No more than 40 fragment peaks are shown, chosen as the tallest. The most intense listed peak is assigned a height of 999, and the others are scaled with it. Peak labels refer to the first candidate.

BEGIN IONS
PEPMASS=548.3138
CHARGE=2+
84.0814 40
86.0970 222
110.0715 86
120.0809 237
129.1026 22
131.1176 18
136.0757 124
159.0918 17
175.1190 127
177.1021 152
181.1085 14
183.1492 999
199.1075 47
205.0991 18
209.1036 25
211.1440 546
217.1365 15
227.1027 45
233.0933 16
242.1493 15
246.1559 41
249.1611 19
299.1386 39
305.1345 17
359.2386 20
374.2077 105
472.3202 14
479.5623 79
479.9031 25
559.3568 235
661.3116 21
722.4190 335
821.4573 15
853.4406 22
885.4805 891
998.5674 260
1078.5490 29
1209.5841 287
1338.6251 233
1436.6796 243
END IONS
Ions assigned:
a2	183.15
y7	885.48
b2	211.14
y6	722.42
y8	998.57
y5	559.36
immonium L/I	86.10
y1	175.12
immonium Y	136.08
b3	374.21
y2	246.16
y3	359.24
y4	472.32
Sequence: PLYYSLIAR
Confidence in the match: 99%
Mods: none; Cleavages seen: 8 of 8; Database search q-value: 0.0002; Source protein: Vesicle-associated membrane protein 7 (NEMVEDRAFT_v1g183227, A7RXX6); Taxon: Nematostella vectensis

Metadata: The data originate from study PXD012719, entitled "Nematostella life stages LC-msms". In terms of species, the sample is from Nematostella vectensis. The digestion used trypsin. The measurements were made on Q Exactive. Fragment peaks have been charge-reduced to 1+ wherever their charge could be determined.